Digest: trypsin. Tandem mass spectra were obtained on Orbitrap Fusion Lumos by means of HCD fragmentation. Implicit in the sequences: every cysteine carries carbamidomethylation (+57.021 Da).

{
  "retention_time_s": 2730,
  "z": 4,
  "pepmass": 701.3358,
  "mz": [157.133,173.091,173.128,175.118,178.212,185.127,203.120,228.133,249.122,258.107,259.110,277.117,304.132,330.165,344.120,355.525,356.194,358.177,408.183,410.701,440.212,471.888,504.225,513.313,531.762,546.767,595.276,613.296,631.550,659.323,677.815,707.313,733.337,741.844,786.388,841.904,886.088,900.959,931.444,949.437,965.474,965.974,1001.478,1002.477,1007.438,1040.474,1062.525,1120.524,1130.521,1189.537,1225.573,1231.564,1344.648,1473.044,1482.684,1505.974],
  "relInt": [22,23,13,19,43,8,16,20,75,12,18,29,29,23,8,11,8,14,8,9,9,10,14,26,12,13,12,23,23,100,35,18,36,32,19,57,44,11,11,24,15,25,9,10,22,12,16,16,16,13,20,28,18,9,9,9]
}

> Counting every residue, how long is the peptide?
It contains 22 residues.

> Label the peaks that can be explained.
249.122 a2 | 841.904 y13^2+ | 733.337 y11-NH3^2+ | 677.815 y10^2+ | 741.844 y11^2+ | 277.117 b2 | 949.437 y7 | 330.165 int(ELS) | 613.296 y9^2+ | 1007.438 b8 | 1225.573 y9 | 175.118 y1 | 707.313 y5 | 259.110 b2-H2O | 1062.525 y8 | 1120.524 b9 | 504.225 b8^2+ | 1189.537 b10-H2O | 595.276 b10-H2O^2+ | 258.107 int(QE) | 531.762 y8^2+ | 410.701 y6^2+ | 1482.684 y11

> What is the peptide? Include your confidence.
FESTRQEELSLQEYLELCKEDR [99%]
Likely also present: TAMVQNLLTEDNLPSYHR/3 at m/z 701.35, with 173.091 b2 | 304.132 b3 | 659.323 y5 | 1001.478 y8 | 1130.521 y9 | 1231.564 y10 | 1344.648 y11